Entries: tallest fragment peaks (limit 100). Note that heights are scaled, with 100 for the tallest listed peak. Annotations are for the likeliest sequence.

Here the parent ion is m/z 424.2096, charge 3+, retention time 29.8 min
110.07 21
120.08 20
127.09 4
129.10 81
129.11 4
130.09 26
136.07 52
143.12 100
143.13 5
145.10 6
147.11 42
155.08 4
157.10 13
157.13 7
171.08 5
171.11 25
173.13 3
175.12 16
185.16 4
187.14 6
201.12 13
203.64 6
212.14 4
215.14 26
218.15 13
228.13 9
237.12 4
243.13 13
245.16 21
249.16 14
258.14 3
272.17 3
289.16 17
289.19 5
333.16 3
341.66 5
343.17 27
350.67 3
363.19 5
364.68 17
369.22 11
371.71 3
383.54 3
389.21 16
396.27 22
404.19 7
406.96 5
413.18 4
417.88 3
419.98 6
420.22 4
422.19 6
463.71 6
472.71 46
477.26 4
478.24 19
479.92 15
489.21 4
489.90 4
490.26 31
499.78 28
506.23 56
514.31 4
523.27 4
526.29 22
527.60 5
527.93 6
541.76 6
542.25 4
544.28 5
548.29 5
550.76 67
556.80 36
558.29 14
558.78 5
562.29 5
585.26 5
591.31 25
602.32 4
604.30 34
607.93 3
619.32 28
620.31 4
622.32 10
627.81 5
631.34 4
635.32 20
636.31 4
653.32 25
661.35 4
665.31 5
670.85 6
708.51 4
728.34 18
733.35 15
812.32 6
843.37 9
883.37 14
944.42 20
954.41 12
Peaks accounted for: [(143.12, "a2"), (129.10, "y1-H2O"), (550.76, "y11^2+"), (472.71, "y9^2+"), (147.11, "y1"), (130.09, "y1-NH3"), (171.11, "b2"), (110.07, "immonium H"), (944.42, "y9"), (728.34, "y7"), (364.68, "y7^2+"), (218.15, "y2"), (201.12, "y2-NH3"), (843.37, "y8"), (228.13, "b3"), (145.10, "y3^2+"), (463.71, "y9-H2O^2+"), (541.76, "y11-H2O^2+"), (422.19, "y8^2+"), (289.19, "y3"), (420.22, "y4"), (542.25, "y11-NH3^2+"), (258.14, "int(GVT)")]
Ranking:
- GLGVTDHNGMAAK [confident]
Formula: C52H87N17O18S | Calculated mass: 1269.6136 Da | Bond coverage: 9 of 12 | Precursor neutral mass: 1269.607 Da

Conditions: The sample comes from Homo sapiens. Digestion enzyme: trypsin. The method of fragmentation was HCD.